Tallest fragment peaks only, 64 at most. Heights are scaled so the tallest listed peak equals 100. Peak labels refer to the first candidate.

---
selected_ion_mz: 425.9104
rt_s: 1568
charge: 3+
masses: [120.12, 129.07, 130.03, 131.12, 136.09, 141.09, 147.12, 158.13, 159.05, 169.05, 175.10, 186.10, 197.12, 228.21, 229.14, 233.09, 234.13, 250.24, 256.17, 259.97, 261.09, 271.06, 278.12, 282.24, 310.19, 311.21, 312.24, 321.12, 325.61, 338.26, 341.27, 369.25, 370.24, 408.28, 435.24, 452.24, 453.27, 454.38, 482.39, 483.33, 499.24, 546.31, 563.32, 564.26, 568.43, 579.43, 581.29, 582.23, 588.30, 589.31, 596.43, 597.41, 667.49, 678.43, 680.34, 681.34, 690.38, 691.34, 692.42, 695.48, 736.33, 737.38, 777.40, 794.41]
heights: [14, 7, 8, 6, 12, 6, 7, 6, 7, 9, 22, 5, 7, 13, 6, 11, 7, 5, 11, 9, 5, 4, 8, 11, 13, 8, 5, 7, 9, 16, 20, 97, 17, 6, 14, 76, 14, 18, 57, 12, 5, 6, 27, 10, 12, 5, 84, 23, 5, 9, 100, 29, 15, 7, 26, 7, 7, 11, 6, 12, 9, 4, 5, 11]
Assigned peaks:
m/z 175.10: y1 +R
m/z 338.26: y2 +Y
m/z 452.24: y3 +N
m/z 581.29: y4 +E
m/z 680.34: y5 +V
m/z 794.41: y6 +N
m/z 256.17: b2 +RV
m/z 369.25: b3 +I
m/z 482.39: b4 +L
m/z 596.43: b5 +N
m/z 695.48: b6 +V
m/z 158.13: y1-NH3
m/z 435.24: y3-NH3
m/z 563.32: y4-H2O
m/z 777.40: y6-NH3
m/z 678.43: b6-NH3
m/z 228.21: a2
m/z 454.38: y7^2 or a4
m/z 136.09: imm(Y)
m/z 370.24: b3 iso1
m/z 453.27: y3 iso1
m/z 483.33: b4 iso1
m/z 582.23: y4 iso1
m/z 597.41: b5 iso1
m/z 681.34: y5 iso1
Best hit: RVILNVENYR
Conf.: 99%
Intensity explained: 70%
Bonds covered: 8 of 9
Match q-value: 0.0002
Protein's organism: Ruminiclostridium cellulolyticum
Precursor neutral mass: 1274.709 Da

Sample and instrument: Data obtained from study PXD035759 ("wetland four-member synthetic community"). The sample: organism: Ruminiclostridium cellulolyticum + Desulfovibrio vulgaris + Methanospirillum hungatei + Methanosaeta concilii; strain: H10 + Hildenborough + JF-1 + GP6; material: cells (quad-culture cell pellet); medium: modified VM medium with 10 g/L cellulose. The protease used was trypsin. The instrument in this experiment was LTQ Orbitrap Elite; ions were fragmented by HCD. The fragment scans are low resolution (about ±0.5 m/z).